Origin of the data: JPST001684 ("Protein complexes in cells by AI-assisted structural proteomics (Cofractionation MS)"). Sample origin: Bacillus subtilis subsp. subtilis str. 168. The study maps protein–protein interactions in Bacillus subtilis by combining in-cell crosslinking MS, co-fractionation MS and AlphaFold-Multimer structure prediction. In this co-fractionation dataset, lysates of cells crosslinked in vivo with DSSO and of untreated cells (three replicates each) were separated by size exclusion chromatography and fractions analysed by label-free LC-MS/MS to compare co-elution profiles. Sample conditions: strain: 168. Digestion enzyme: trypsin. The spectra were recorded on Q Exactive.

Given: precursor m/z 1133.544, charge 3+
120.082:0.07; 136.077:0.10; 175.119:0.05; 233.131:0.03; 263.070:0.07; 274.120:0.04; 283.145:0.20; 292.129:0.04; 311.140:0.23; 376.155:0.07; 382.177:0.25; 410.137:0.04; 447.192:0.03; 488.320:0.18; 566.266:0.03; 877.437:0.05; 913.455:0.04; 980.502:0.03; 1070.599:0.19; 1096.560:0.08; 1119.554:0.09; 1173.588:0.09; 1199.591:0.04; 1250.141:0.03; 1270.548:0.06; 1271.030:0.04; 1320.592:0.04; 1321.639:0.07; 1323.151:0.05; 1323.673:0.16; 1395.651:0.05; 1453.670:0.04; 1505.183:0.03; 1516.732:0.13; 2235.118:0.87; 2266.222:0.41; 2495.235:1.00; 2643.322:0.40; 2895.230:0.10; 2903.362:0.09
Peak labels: 120.082 [F immonium], 136.077 [Y immonium], 175.119 [y1], 263.070 [int. DM[Oxidation]], 283.145 [a2], 311.140 [b2], 376.155 [int. LDM[Oxidation]], 382.177 [b3], 410.137 [int. DM[Oxidation]F], 447.192 [int. ALDM[Oxidation]], 488.320 [y4], 1096.560 [y10], 1199.591 [y23++], 1321.639 [y25++], 1516.732 [y14], 2235.118 [y22], 2495.235 [y24]
ID: FYALDM[Oxidation]FPYPSGAGLHVGHPEGYTATDILSR (fairly high)
Chemical formula: C156H224N38O46S | Calculated mass: 3397.6078 Da | Backbone bonds with an ion: 10 of 30 | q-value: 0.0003 | Taxon: Bacillus subtilis